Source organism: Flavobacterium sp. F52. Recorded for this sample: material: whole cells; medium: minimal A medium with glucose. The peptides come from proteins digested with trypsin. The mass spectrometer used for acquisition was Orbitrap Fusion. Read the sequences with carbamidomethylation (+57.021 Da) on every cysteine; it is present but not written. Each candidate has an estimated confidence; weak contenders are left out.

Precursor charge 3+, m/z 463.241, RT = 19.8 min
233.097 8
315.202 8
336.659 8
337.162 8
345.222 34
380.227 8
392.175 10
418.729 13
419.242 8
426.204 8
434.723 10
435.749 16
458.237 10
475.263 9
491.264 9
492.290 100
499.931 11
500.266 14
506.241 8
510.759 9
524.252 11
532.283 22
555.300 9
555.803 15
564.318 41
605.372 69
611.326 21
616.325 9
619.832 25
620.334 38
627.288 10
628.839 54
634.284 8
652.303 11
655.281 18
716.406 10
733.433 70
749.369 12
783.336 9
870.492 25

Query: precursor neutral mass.
1386.701 Da, calculated as (m/z − 1.00728) × 3.

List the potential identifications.
MEKEHQIFGIR 99%

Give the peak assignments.
y3 345.222, y4 492.290, y5 605.372, y6 733.433, y7 870.492, y7^2 435.749, y8^2 500.266, y9^2 564.318, y10^2 628.839, b5 655.281, b6 783.336, b6^2 392.175, y4-NH3 475.263, y6-NH3 716.406, y8-H2O^2 491.264, y9-NH3^2 555.803, y10-H2O^2 619.832, y10-NH3^2 620.334, a2 233.097, a5 627.288